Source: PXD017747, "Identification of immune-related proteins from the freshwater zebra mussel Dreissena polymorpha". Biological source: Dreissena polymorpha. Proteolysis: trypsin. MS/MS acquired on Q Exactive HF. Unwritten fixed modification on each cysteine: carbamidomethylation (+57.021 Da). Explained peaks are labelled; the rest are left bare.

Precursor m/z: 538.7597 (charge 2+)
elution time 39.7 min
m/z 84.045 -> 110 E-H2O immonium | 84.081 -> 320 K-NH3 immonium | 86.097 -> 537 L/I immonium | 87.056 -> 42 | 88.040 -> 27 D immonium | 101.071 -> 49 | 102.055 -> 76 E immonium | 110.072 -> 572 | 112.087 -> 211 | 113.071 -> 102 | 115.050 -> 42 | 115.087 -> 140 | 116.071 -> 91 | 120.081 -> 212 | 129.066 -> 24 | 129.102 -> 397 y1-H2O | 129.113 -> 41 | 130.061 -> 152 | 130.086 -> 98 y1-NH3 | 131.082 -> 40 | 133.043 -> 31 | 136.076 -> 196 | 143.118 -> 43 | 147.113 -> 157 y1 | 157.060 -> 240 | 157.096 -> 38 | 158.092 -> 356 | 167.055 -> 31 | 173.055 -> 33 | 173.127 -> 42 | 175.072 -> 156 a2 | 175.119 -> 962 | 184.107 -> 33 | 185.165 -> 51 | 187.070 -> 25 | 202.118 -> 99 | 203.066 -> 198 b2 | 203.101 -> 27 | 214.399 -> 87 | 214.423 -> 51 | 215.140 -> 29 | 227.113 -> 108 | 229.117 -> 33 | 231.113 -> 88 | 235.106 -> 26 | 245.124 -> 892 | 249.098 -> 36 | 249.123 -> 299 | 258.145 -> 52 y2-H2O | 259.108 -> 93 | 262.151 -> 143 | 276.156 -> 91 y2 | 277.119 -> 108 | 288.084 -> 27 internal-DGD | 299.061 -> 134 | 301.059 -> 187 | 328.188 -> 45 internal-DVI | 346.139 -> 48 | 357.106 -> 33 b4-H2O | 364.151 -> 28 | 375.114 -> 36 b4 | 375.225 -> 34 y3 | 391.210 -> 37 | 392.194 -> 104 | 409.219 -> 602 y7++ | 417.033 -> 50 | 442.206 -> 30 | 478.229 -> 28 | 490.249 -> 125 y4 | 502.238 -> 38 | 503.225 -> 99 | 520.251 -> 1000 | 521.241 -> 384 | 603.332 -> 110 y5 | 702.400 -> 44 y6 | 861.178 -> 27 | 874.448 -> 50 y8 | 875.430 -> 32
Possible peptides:
1. SDGDVIDVEK | 99%
Modified residues: none
Protein match: Uncharacterized protein (DPMN_037661, A0A9D4MBD4)
Residues: 83-92
Taxon: Dreissena polymorpha